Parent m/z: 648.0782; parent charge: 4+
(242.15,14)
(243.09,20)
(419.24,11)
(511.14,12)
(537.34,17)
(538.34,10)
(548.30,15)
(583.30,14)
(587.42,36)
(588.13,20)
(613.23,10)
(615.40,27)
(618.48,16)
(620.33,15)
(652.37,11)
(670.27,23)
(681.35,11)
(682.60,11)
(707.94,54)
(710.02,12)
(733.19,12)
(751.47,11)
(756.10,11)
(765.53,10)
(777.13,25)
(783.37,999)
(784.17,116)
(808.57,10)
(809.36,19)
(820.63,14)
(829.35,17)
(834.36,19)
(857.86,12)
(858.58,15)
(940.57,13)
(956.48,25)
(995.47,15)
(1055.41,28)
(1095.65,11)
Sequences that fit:
1) NQPELRPDAGESSIADLDGILHNK | 90%
Modifications: none; Chemical formula: C109H177N33O40; Monoisotopic mass: 2588.2831 Da; Precursor mass error: +0.2 ppm; Matched intensity: 63%; Backbone bonds with an ion: 3 of 23; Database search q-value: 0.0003; Taxon: Trypanosoma cruzi; Measured neutral mass: 2588.284 Da
Assignments: 243.09 -> b2, 670.27 -> y19+++, 707.94 -> y20+++, 783.37 -> b15++ or y22+++

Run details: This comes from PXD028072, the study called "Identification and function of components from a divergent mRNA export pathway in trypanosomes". Sampled organism(s): Trypanosoma cruzi Dm28c. Sample conditions: strain: Dm28c; genotype: wild type. Digestion enzyme: trypsin. Source instrument: LTQ Orbitrap XL ETD. The fragment scans are low resolution (about ±0.5 m/z).